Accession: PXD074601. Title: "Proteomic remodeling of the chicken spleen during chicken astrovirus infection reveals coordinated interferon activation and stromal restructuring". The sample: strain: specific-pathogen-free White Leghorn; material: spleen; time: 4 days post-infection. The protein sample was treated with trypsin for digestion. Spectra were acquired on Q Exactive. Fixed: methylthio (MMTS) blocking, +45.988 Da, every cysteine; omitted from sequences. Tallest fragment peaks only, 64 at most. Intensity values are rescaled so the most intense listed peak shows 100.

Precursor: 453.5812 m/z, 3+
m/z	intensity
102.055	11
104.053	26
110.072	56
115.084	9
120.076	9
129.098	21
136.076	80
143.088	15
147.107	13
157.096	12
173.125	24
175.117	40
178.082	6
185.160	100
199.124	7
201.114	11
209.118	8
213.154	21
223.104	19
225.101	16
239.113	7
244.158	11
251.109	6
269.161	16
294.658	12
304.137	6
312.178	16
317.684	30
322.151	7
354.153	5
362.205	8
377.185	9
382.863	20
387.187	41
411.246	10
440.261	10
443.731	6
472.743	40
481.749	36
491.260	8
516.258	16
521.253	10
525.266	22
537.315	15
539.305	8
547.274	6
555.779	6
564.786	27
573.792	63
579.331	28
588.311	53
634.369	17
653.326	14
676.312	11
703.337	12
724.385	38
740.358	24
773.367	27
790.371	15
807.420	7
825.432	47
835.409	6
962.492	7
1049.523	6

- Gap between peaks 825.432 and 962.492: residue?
  Difference 137.060, in line with histidine (H) (residue mass 137.059).

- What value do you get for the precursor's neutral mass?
  The expression (m/z − 1.00728) × 3 evaluates to 1357.722 Da.

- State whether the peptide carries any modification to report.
  No, there is none to report.

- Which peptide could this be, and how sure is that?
  LVPSHTGQQVHR - 99%

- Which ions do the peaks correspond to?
  573.792: y(10)^2
110.072: Imm-H
825.432: y(7)
175.117: y(1)
472.743: y(8)-H2O^2
724.385: y(6)
481.749: y(8)^2
564.786: y(10)-H2O^2
525.266: y(9)^2
382.863: y(10)^3
312.178: y(2)
516.258: y(9)-H2O^2
411.246: y(3)
539.305: y(4)
962.492: y(8)
807.420: y(7)-H2O
322.151: PSH internal
1049.523: y(9)